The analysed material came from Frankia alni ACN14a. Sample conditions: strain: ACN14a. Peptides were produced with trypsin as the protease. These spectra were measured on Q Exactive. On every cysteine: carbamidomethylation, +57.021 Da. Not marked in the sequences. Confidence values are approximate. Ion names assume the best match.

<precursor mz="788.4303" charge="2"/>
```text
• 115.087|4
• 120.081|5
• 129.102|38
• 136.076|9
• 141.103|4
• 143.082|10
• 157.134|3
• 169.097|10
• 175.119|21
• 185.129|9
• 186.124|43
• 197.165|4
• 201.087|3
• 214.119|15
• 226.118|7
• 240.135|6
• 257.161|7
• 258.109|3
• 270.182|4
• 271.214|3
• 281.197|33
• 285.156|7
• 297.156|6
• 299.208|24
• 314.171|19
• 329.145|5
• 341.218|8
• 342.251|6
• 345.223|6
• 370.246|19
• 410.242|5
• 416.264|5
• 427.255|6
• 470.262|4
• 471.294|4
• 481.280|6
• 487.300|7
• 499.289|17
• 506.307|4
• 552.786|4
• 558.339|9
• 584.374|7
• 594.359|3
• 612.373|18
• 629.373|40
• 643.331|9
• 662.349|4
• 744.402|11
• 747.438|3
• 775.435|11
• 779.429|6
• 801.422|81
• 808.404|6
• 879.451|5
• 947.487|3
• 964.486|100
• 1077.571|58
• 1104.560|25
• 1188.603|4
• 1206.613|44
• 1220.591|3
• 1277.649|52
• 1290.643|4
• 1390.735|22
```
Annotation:
  964.486 y10
  801.422 y9
  1077.571 y11
  1277.649 y13
  1206.613 y12
  186.124 b2
  629.373 y7
  281.197 b3-18
  299.208 b3
  1390.735 y14
  175.119 y1
  314.171 int LAE
  370.246 b4
  612.373 b6
  499.289 b5
  214.119 int AAA
  775.435 b7
  744.402 y8
  169.097 b2-17
  143.082 int AA
  558.339 y6
  185.129 int LA
  136.076 imm Y
  285.156 int AAAA
  487.300 y5
  584.374 a6
  342.251 a4
  779.429 parent-18^2
  427.255 int LAEL
  345.223 y3
  481.280 b5-18
  416.264 y4
  329.145 int DAAA
  1188.603 y12-18
  115.087 int AA-28
  471.294 a5
  258.109 int DAA
  157.134 int LA-28
  201.087 int AE
  271.214 a3
  947.487 b9
  594.359 b6-18
  747.438 a7
Candidate peptides:
1. GKLAELYGDAAAAGIR: 99%
Mods: none | Formula: C69H114N20O22 | Monoisotopic mass: 1574.8417 Da | Precursor error: +2.8 ppm | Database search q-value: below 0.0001 | From protein: Triosephosphate isomerase (tpiA, Q0RH07) | Position in protein: 223-238 | Measured neutral mass: 1574.846 Da | Residues whose order the peaks leave open: G1-K2, G14-I15